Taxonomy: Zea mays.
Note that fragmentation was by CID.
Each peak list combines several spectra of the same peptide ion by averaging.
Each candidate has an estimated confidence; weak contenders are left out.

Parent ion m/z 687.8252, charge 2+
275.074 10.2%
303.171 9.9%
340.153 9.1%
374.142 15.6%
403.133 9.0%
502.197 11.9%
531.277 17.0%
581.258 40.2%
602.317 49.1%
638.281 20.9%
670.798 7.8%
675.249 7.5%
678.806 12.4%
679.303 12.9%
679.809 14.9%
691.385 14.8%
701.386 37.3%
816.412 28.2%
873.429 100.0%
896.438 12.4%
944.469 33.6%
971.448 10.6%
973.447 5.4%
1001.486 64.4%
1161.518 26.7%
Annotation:
- y2, 303.171
- y4, 531.277
- y5, 602.317
- y6, 701.386
- y7, 816.412
- y8, 873.429
- y9, 944.469
- y10, 1001.486
- y11, 1161.518
- y11^2+, 581.258
- y12^2+, 638.281
- b3, 374.142
- b5, 502.197
- precursor-18^2+, 678.806
- precursor-17^2+, 679.303
- NC[Carbamidomethyl] internal, 275.074
- NC[Carbamidomethyl]GA internal, 403.133
- precursor-17^2+ isotope, 679.809
Assignment: VNC[Carbamidomethyl]GAGDVADLQR - 0.99
Modifications: carbamidomethylation on C3
Calculated monoisotopic mass: 1373.6358 Da
Share of listed intensity explained: 88%
Bonds covered: 10 of 12